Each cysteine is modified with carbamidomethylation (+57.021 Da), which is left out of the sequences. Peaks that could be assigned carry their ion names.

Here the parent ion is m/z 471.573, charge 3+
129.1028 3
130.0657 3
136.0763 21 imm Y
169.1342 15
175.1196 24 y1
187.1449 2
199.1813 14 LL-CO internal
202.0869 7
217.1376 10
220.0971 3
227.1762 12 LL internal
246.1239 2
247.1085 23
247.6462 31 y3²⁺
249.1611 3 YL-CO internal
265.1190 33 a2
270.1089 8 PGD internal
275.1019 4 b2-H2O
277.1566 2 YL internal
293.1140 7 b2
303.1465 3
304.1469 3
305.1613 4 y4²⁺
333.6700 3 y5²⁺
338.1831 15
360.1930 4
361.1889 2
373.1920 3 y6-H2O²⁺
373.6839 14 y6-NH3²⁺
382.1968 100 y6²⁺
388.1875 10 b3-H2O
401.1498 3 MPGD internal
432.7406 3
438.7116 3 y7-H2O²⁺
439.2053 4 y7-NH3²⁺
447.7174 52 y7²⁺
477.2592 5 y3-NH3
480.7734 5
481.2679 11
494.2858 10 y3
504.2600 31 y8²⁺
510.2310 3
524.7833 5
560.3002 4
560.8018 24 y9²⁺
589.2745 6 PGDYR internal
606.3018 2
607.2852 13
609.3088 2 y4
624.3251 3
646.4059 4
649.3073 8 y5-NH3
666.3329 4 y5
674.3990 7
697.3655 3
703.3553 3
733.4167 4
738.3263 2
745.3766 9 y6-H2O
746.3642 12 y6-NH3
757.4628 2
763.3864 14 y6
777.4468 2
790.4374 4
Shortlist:
  Q[Deamidated]YLLMPGDYRR 98%
Mods: deamidation on Q1; Elemental formula: C63H97N17O18S; Matched intensity: 73%; Bond coverage: 8 of 10; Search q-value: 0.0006; From protein: Gamma-crystallin D (CRYGD, P07320); Location: 143-153; Taxon: Homo sapiens; Neutral mass: 1411.697 Da

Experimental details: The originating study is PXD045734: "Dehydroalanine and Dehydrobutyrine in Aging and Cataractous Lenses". Sample origin: Homo sapiens. Digestion protease: trypsin. Tandem mass spectra were obtained on Q Exactive by means of HCD fragmentation.